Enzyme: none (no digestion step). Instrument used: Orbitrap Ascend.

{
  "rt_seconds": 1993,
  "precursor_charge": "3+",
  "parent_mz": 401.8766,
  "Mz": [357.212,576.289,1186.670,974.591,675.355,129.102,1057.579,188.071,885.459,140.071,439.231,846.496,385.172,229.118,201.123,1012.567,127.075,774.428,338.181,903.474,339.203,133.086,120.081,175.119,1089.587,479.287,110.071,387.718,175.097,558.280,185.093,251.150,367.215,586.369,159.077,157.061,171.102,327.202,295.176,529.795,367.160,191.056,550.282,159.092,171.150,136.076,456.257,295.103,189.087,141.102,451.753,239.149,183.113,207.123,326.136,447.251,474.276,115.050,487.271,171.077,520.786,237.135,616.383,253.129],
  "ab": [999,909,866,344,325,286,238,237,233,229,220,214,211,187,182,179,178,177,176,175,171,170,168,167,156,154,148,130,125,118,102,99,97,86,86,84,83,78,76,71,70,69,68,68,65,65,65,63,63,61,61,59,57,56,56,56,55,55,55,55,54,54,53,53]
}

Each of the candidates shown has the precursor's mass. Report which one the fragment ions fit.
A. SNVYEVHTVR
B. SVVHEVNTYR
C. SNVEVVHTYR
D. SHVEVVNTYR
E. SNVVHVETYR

Option C. Count of matched b and y ions: 2 for A, 3 for B, 8 for C, 3 for D and 4 for E.

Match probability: 99%
Marked peaks: 175.119 [y1 +R]; 338.181 [y2 +Y]; 439.231 [y3 +T]; 576.289 [y4 +H]; 675.355 [y5 +V]; 774.428 [y6 +V]; 387.718 [y6++]; 903.474 [y7 +E]; 558.280 [y4-H2O]; 885.459 [y7-H2O]; 550.282 [y9-NH3++]; 110.071 [immonium H]; 136.076 [immonium Y]